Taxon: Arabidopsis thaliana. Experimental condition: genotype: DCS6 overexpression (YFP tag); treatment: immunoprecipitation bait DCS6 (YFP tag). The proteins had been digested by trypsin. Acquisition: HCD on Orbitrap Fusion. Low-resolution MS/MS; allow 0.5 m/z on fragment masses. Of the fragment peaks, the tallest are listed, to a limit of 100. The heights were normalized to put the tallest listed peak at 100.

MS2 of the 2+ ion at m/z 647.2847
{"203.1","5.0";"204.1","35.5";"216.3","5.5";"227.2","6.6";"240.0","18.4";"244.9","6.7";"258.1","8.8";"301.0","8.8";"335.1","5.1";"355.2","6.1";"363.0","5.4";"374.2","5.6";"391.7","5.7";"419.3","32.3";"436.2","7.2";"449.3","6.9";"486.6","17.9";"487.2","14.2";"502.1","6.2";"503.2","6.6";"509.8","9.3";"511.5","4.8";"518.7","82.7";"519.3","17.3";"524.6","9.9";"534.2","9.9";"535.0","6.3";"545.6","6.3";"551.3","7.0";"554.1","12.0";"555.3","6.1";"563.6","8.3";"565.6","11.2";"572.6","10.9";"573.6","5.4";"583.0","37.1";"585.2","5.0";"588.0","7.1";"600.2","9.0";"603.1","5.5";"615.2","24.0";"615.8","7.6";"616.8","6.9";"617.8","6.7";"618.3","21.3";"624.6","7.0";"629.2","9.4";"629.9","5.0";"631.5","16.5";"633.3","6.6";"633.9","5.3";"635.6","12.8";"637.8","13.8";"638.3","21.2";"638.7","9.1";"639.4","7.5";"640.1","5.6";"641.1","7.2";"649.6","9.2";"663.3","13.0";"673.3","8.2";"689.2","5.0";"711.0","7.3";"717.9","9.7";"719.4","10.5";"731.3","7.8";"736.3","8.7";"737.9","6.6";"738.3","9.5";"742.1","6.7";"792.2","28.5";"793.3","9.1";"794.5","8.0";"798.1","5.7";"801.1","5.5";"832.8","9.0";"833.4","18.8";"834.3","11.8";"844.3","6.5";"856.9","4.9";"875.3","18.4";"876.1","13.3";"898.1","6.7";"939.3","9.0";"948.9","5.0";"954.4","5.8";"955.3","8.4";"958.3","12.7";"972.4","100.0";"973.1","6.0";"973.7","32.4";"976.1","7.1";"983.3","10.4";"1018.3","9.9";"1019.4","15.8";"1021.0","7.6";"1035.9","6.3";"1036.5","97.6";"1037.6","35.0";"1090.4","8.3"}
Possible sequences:
1. [Acetyl]-SKPM[Oxidation]EEDTNGK (prob. 0.99)
PTMs: acetylation on the N-terminus and oxidation on M4 | Molecular formula: C51H84N14O23S | Calculated mass: 1292.5554 Da | Intensity explained: 41% | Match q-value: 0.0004 | Precursor neutral mass: 1292.555 Da
Peak identities: 1036.5 -> y9; 518.7 -> y9 2+; 583.0 -> y10 2+; 204.1 -> y2; 1037.6 -> y9 isotope; 419.3 -> y4; 792.2 -> y7; 638.3 -> parent-H2O 2+; 875.3 -> b7; 240.0 -> b2-H2O; 631.5 -> b5; 1019.4 -> y9-NH3; 663.3 -> y6; 958.3 -> b8-H2O; 534.2 -> y5; 793.3 -> y7 isotope; 939.3 -> y8; 258.1 -> b2; 301.0 -> y3-NH3; 1090.4 -> b9; 502.1 -> b4; 355.2 -> b3